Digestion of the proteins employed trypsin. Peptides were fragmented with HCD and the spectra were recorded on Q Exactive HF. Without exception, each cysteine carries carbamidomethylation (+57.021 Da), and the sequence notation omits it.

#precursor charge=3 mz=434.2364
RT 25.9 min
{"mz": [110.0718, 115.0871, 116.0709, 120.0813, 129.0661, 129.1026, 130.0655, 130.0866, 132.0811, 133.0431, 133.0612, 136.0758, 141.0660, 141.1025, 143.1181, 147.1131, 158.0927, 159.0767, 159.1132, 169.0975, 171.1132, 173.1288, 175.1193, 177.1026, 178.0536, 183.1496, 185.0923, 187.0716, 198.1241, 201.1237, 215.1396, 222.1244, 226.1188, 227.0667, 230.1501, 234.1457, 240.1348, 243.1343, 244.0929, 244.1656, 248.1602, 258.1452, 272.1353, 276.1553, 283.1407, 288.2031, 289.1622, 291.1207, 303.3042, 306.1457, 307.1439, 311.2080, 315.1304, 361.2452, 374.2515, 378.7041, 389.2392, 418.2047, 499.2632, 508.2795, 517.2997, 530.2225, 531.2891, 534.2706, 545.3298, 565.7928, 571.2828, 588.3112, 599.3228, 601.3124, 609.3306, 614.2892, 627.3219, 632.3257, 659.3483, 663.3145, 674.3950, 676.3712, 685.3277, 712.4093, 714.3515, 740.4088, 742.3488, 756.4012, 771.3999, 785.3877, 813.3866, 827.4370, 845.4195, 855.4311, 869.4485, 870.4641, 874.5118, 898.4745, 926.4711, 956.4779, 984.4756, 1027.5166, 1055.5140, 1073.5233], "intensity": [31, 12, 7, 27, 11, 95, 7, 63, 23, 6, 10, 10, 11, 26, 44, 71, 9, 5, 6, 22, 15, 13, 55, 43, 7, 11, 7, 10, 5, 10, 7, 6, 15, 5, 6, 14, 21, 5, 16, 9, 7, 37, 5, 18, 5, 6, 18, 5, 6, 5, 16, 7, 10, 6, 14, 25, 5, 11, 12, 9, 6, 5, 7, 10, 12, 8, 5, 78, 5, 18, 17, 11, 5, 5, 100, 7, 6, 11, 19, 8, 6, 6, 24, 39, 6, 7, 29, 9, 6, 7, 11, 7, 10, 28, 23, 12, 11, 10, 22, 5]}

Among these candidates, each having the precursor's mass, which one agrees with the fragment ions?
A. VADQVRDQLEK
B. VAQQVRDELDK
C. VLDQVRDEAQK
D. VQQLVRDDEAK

Candidate A: VADQVRDQLEK.

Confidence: confident
Peak annotations: y1-H2O+ 129.1026, y1-NH3+ 130.0866, a2+ 143.1181, y1+ 147.1131, b2+ 171.1132, a3+ 258.1452, y2+ 276.1553, y3+ 389.2392, y8++ 508.2795, y4+ 517.2997, y9++ 565.7928, y10++ 601.3124, y5+ 632.3257, y6-NH3+ 771.3999, y7-NH3+ 870.4641